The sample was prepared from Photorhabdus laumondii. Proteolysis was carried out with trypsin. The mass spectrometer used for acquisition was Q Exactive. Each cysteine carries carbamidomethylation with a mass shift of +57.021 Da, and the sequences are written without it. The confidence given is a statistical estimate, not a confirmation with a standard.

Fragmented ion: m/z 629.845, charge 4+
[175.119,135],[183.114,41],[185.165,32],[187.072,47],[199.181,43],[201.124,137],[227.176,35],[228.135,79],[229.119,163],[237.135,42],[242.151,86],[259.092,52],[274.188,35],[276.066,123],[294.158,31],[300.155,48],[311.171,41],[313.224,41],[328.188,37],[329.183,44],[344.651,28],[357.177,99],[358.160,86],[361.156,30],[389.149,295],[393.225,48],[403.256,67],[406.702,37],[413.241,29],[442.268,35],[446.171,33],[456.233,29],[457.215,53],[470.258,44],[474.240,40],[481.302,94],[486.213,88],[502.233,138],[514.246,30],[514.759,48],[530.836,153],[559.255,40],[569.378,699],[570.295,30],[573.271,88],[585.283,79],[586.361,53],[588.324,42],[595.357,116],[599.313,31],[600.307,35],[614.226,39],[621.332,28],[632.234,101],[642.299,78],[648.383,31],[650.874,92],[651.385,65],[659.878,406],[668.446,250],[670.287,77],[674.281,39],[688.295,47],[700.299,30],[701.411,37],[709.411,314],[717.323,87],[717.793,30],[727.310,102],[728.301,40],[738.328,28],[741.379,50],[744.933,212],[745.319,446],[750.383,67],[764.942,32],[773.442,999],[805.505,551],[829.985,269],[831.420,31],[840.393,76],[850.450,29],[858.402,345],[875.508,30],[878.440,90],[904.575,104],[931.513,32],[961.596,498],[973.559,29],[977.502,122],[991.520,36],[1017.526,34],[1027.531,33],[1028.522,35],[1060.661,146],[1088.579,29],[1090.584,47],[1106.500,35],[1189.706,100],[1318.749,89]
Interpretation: CDLIADGIIGAVEEVGVHVPVVVR
Conf.: 99%
Also possible: none close
Modifications: only the fixed ones | Calculated monoisotopic mass: 2515.3468 Da | Share of listed intensity explained: 79% | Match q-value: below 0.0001 | From protein: Succinate--CoA ligase [ADP-forming] subunit beta (sucC, Q7N6V5) | Location: 325-348 | Taxon: Photorhabdus laumondii
Identified fragments: 175.119 = y1, 187.072 = int. AD, 199.181 = int. LI-CO, 201.124 = int. DL-CO, 227.176 = int. LI, 228.135 = int. GAV, 229.119 = int. DL, 237.135 = int. VH, 242.151 = int. IGA, 259.092 = int. EE, 274.188 = y2, 276.066 = b2, 294.158 = int. GVH, 300.155 = int. IAD, 357.177 = int. IADG, 358.160 = int. VEE, 361.156 = a3, 389.149 = b3, 393.225 = int. VGVH, 403.256 = y7^2, 413.241 = int. DLIA, 474.240 = a4, 481.302 = y9^2, 502.233 = b4, 530.836 = y10^2, 569.378 = y5, 573.271 = b5, 595.357 = y11^2, 650.874 = y12-H2O^2, 651.385 = y12-H2O^2 M+1, 659.878 = y12^2, 668.446 = y6, 670.287 = b6-H2O, 688.295 = b6, 709.411 = y13^2, 717.323 = a7, 727.310 = b7-H2O, 728.301 = b7-H2O M+1, 744.933 = y14^2, 745.319 = b7, 773.442 = y15^2, 805.505 = y7, 829.985 = y16^2, 840.393 = b8-H2O, 858.402 = b8, 904.575 = y8, 961.596 = y9, 1060.661 = y10, 1189.706 = y11, 1318.749 = y12